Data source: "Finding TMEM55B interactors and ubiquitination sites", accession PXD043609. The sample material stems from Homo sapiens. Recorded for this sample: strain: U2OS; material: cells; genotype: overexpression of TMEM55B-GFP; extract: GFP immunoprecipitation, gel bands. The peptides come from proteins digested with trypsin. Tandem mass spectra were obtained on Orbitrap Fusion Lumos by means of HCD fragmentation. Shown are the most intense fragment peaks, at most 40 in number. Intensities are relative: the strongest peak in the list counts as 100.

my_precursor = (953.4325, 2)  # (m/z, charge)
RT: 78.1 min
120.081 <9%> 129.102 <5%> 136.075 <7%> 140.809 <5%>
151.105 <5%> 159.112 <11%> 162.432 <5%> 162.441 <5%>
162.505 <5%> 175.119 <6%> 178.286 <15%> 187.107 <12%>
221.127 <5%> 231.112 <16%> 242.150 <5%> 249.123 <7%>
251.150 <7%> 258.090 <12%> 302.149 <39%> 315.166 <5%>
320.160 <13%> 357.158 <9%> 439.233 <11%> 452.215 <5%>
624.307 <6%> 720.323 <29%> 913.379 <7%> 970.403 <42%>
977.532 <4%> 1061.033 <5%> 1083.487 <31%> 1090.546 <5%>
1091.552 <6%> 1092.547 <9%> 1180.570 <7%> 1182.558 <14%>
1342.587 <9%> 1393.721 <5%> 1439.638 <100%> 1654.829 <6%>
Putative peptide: FTAFPC(cam)VLGC(cam)EGFTSGR
Assignment confidence: near certain
Calculated mass: 1904.8549 Da | Precursor error: -2.4 ppm | Explained intensity: 70% | Backbone bonds with an ion: 10 of 16 | From protein: E3 ubiquitin-protein ligase TRIM38 (TRIM38, O00635) | Taxon: Homo sapiens | Order taken from the database: F1-T2, C10-E11, G12-G16
Fragment matches: y13 = 1439.638, y9 = 970.403, b3-H2O = 302.149, y10 = 1083.487, y13(2+) = 720.323, b2-H2O = 231.112, y11 = 1182.558, b3 = 320.160, internal PC(cam) = 258.090, y12 = 1342.587, internal PC(cam)V = 357.158, Imm-F = 120.081, y8 = 913.379, b2 = 249.123, y6 = 624.307, y1 = 175.119, a2 = 221.127